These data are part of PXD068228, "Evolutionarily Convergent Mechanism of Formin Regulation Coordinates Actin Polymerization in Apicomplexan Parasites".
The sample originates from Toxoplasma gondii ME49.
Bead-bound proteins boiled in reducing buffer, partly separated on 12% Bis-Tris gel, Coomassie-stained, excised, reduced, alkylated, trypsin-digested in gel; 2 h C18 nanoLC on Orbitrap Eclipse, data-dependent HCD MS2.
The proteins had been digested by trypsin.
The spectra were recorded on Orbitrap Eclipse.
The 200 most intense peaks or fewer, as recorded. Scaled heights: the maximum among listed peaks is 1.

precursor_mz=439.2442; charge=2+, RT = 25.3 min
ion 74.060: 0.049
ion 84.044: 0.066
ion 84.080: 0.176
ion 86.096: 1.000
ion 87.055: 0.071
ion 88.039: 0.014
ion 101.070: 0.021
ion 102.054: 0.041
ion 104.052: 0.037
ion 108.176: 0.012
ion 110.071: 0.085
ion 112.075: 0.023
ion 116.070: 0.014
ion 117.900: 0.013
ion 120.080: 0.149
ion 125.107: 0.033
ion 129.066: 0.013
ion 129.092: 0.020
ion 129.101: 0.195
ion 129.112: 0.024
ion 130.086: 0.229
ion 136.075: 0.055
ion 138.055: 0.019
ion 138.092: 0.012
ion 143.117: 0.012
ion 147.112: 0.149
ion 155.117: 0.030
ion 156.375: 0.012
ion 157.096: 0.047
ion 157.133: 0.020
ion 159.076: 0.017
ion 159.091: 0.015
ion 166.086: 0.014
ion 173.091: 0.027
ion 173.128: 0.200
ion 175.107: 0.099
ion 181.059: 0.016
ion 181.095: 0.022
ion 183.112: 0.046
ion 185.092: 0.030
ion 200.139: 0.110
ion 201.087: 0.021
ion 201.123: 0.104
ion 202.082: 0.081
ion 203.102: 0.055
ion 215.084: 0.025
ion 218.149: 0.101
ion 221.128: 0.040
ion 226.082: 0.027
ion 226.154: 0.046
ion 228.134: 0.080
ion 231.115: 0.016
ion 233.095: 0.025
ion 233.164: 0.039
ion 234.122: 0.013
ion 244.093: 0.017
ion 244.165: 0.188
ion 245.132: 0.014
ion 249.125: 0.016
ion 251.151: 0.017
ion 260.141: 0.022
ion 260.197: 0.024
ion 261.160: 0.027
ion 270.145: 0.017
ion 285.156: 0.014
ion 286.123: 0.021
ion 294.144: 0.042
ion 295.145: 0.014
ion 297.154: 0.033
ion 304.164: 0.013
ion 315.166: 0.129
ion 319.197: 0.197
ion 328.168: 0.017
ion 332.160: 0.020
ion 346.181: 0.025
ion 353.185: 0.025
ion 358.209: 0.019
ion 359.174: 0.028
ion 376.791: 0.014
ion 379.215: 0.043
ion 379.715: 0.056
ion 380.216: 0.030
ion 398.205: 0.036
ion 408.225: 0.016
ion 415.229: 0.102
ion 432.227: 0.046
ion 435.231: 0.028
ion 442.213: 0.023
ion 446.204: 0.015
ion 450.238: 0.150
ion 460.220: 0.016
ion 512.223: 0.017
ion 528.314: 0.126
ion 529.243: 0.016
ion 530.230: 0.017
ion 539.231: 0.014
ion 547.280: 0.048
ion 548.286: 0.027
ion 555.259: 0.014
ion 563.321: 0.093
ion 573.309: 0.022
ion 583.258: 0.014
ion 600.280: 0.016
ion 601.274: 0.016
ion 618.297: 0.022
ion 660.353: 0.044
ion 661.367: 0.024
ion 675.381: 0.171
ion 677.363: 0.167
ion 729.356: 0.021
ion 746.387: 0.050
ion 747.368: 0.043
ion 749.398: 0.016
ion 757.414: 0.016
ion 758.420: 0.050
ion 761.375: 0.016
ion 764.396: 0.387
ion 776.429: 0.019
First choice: TTFLGNPK
How sure: 99%
Mods: none; Calculated monoisotopic mass: 876.4705 Da; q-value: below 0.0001; Taxon: Toxoplasma gondii; Neutral mass: 876.474 Da; Stretches of unproven order: none
Peak assignments:
  86.096 immonium L/I
  130.086 y1-NH3
  129.101 y1-H2O
  244.165 y2
  84.080 immonium K-NH3
  675.381 y6
  120.080 immonium F
  147.112 y1
  528.314 y5
  415.229 y4
  175.107 a2
  87.055 immonium N
  379.715 y7-H2O²⁺
  203.102 b2
  758.420 y7-H2O
  74.060 a1
  226.154 y2-H2O
  398.205 y4-NH3
  185.092 b2-H2O
  380.216 y7-H2O²⁺ isotope
  332.160 b3-H2O
  358.209 y3
  776.429 y7
  285.156 int LGN